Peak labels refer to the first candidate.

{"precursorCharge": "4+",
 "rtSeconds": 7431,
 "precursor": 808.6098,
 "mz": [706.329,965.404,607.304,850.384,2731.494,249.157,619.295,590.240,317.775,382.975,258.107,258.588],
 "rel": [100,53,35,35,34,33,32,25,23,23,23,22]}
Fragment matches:
* 619.295 = y5
* 706.329 = y6 +S
* 850.384 = y8 +GS
* 965.404 = y9 +D
* 607.304 = b5
* 249.157 = a2
* 258.107 = ADA internal
Best hit: LYKDSPPPPQGQNADAAGDGESADGSSDKDEL - possible

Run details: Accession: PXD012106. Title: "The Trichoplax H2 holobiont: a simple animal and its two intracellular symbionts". Source species: Trichoplax sp. H2. Conditions of this sample: material: whole animals. Protease for the digest: trypsin. For these measurements the instrument was Q Exactive and fragmentation was done by HCD.